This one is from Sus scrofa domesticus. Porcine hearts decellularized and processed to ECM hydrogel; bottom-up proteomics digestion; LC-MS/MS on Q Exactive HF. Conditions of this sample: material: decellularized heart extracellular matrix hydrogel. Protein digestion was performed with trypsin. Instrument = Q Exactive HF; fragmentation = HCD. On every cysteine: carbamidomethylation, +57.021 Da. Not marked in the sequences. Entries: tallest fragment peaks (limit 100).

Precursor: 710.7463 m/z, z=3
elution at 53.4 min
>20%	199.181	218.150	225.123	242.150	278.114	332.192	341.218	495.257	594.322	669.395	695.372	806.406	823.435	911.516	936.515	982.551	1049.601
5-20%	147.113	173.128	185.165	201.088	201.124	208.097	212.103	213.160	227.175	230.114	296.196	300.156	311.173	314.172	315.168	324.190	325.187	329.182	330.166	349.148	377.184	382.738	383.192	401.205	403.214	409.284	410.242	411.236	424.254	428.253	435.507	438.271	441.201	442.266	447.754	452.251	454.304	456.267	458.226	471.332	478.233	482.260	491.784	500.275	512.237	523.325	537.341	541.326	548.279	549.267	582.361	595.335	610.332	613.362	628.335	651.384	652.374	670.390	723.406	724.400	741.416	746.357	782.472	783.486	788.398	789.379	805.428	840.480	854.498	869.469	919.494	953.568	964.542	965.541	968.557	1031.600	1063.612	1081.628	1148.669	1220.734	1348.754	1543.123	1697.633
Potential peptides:
#1 LQVLQSLEAVLIQTVYNAK - very strong, 99%
Mods: none | Molecular formula: C97H164N24O29 | Mass error: +3.5 ppm | Bond coverage: 17 of 18 | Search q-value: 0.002 | Residues the ladder does not order: L1-Q2
Peak annotations:
y1 147.11
internal VL-CO 185.17
internal LI-CO 199.18
internal EA 201.09
y2-NH3 201.12
internal QT-H2O 212.10
internal VL 213.16
y2 218.15
b2-NH3 225.12
internal LI 227.18
internal QT 230.11
b2 242.15
internal YN 278.11
internal EAV 300.16
internal LQS-H2O 311.17
internal LEA 314.17
y3-NH3 315.17
b3-NH3 324.19
internal LQS 329.18
internal SLE 330.17
y3 332.19
b3 341.22
internal YNA 349.15
internal VYN 377.18
internal SLEA 401.21
y7-H2O++ 403.21
internal VLQS 428.25
internal LQSL 442.27
b4 454.30
internal QSLE 458.23
y4-NH3 478.23
y4 495.26
b5 582.36
y5 594.32
b6-H2O 651.38
b6-NH3 652.37
b6 669.40
y6 695.37
b7 782.47
y7-H2O 805.43
y7-NH3 806.41
y7 823.44
b8 911.52
y8-NH3 919.49
y8 936.52
b9-H2O 964.54
b9-NH3 965.54
b9 982.55
y9-H2O 1031.60
y9 1049.60
b10-H2O 1063.61
b10 1081.63
y10 1148.67
y12 1348.75